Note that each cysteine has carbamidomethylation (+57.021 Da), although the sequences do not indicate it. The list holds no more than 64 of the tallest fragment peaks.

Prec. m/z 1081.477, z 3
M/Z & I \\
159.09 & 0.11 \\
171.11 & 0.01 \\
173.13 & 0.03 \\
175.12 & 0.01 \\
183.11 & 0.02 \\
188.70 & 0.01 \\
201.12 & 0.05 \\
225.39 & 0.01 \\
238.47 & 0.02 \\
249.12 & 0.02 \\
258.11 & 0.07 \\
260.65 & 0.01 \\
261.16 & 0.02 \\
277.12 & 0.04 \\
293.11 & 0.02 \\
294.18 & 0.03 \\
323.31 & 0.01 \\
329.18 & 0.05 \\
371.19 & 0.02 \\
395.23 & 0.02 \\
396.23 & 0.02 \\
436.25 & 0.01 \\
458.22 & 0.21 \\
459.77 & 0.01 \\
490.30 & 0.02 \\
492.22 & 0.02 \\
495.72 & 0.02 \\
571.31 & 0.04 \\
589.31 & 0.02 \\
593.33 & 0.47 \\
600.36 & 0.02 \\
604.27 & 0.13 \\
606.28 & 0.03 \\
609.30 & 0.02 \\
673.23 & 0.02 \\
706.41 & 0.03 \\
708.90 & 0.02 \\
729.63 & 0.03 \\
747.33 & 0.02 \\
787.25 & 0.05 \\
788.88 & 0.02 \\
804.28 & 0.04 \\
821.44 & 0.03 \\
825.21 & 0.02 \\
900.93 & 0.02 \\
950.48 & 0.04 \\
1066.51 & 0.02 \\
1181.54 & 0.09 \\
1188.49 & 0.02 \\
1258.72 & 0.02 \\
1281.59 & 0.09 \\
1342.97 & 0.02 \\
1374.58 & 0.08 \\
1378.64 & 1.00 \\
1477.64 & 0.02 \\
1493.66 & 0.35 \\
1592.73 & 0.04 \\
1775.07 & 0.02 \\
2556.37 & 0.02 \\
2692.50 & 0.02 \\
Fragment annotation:
m/z 159.09: immonium W
m/z 171.11: internal IG
m/z 173.13: a2
m/z 183.11: b2-H2O
m/z 201.12: b2
m/z 249.12: internal TF
m/z 258.11: internal QE
m/z 277.12: internal FE
m/z 294.18: y2
m/z 329.18: b3
m/z 371.19: internal LQE
m/z 395.23: y3
m/z 458.22: b4
m/z 571.31: b5
m/z 593.33: y5
m/z 673.23: internal PTDDED
m/z 706.41: y6
m/z 747.33: y13^2+
m/z 821.44: y7
m/z 950.48: y8
m/z 1188.49: b11
m/z 1281.59: y11
m/z 1374.58: b12
m/z 1378.64: y12
m/z 1493.66: y13
m/z 1592.73: y14
Leading candidate: SLQEIGDTDDNWFEVDPTDDEDLPTTFK
ID confidence: firm, 99%
Other contenders: none found
Molecular formula: C141H204N32O56 | Cleavages seen: 16 of 27 | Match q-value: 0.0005 | Source protein: E3 ubiquitin-protein ligase DZIP3 (Dzip3, Q7TPV2) | Position in protein: 206-233 | Order taken from the database: S1-L2, G6-N11, F13-E14, T18-D20, P24-T25, F27-K28

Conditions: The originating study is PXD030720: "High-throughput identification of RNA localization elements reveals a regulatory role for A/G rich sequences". Biological source: Mus musculus. Conditions of this sample: material: RNA pull-down eluate from differentiated neuronal cell lysate; extract: desthiobiotinylated RNA affinity purification. The sample was digested using trypsin. MS instrument: Q Exactive HF. The software merged each recognised isotope cluster into one peak at charge 1.